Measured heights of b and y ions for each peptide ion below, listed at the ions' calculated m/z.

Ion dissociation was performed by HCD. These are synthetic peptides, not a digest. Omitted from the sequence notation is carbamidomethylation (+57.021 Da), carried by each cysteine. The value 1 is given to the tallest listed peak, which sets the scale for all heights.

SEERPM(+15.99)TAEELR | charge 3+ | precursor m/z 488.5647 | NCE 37
175.119:0.46 "y1"
217.082:0.38 "b2"
251.616:0.03 "b4²⁺"
288.203:1.00 "y2"
300.143:0.05 "b5²⁺"
309.166:0.01 "y5²⁺"
373.661:0.04 "b6²⁺"
417.246:0.29 "y3"
424.184:0.03 "b7²⁺"
459.703:0.01 "b8²⁺"
481.734:0.10 "y8²⁺"
502.226:0.15 "b4"
546.288:0.53 "y4"
559.785:0.14 "y9²⁺"
617.325:0.41 "y5"
624.306:0.62 "y10²⁺"
688.827:0.14 "y11²⁺"
718.373:0.22 "y6"
746.314:0.05 "b6"
847.361:0.03 "b7"
865.408:0.02 "y7"
918.399:0.01 "b8"
962.461:0.06 "y8"

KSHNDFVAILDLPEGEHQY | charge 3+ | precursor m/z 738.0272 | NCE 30
182.081:0.05 "y1"
310.140:0.03 "y2"
365.169:0.03 "b6²⁺"
414.704:0.11 "b7²⁺"
430.183:0.38 "y7²⁺"
447.199:0.11 "y3"
450.222:0.49 "b8²⁺"
486.725:0.06 "y8²⁺"
506.764:0.48 "b9²⁺"
563.306:0.12 "b10²⁺"
582.263:0.03 "b5"
620.820:0.47 "b11²⁺"
633.263:0.14 "y5"
677.362:0.08 "b12²⁺"
762.305:0.06 "y6"
828.400:0.15 "b7"
859.358:1.00 "y7"
873.423:0.19 "y15²⁺"
899.437:0.47 "b8"
972.442:0.11 "y8"
1012.521:0.28 "b9"
1087.469:0.26 "y9"
1200.553:0.10 "y10"
1240.632:0.12 "b11"
1353.716:0.03 "b12"

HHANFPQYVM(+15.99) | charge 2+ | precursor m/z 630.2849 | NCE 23
166.053:0.94 "y1"
265.122:0.68 "y2"
275.125:0.10 "b2"
416.696:0.38 "b7²⁺"
428.185:0.32 "y3"
498.228:1.00 "b8²⁺"
547.762:0.45 "b9²⁺"
556.244:0.04 "y4"
607.274:0.65 "b5"
653.296:0.58 "y5"
704.326:0.06 "b6"
800.365:0.11 "y6"
832.385:0.60 "b7"
995.448:0.83 "b8"
1094.517:0.80 "b9"